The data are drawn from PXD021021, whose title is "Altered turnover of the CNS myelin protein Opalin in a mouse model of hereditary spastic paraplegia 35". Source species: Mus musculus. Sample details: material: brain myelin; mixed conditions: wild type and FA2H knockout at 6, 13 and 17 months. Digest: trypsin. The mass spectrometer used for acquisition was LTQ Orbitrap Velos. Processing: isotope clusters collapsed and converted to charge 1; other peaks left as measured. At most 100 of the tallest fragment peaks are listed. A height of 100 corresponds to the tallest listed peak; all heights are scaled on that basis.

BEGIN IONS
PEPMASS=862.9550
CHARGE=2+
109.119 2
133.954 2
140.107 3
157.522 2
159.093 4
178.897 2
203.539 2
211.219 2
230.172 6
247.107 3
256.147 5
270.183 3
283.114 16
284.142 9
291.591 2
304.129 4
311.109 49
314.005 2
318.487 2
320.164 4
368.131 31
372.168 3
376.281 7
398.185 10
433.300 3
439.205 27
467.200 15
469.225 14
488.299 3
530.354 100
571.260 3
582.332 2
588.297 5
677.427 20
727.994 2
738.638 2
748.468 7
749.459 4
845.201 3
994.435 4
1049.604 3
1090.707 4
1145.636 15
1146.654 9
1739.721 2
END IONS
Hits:
1. M[+15.9949]YGVLPWNAFPGK[+229.1629] - 0.99
Calculated monoisotopic mass: 1723.8959 Da
Matched intensity: 82%
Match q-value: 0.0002
From protein: Myelin proteolipid protein (Plp1, P60202)
Residues: 206-218
Peak assignments:
imm W 159.093
whole tag 230.172
internal PW-CO 256.147
internal GVL 270.183
a2 283.114
internal PW 284.142
b2 311.109
internal YGV 320.164
b3 368.131
internal WNA 372.168
y1 376.281
internal PWN 398.185
y2 433.300
a4 439.205
b4 467.200
internal PWNA 469.225
y3 530.354
y4 677.427
y5 748.468
y8 1145.636